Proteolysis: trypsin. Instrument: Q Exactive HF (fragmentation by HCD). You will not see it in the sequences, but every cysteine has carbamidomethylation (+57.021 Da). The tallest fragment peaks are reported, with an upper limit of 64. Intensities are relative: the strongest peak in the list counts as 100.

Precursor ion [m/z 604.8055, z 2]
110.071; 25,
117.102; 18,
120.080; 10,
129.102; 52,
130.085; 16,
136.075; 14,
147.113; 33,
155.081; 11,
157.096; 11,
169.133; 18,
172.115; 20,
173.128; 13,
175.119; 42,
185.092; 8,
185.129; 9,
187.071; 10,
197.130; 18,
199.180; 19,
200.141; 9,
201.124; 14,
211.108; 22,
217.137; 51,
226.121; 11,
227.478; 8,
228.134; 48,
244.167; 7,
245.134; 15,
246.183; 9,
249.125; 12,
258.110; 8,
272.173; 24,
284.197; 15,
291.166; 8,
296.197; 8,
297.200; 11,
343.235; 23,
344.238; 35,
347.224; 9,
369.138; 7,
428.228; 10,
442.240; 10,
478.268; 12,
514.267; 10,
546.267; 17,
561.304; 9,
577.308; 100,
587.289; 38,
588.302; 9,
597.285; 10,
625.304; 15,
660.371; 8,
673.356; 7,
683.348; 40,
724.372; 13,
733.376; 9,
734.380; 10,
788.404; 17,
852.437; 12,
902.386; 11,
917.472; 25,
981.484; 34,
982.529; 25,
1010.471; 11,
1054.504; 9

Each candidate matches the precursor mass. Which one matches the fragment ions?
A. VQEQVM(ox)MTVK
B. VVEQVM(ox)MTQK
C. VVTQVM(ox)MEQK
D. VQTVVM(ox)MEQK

A, which is VQEQVM(ox)MTVK. Matched b and y ion counts: 9 for A, 2 for B, 2 for C and 3 for D.

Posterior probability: 95%
Also possible: VQEQVMM(ox)TVK (5%)
Assigned peaks for the first candidate:
- 129.102: y(1)-H2O
- 130.085: y(1)-NH3
- 147.113: y(1)
- 200.141: a(2)
- 211.108: b(2)-NH3
- 228.134: b(2)
- 246.183: y(2)
- 347.224: y(3)
- 478.268: y(4)
- 546.267: y(9)-H2O^2
- 561.304: y(5)-CH4SO
- 625.304: y(5)
- 660.371: y(6)-CH4SO
- 724.372: y(6)
- 852.437: y(7)
- 917.472: y(8)-CH4SO
- 981.484: y(8)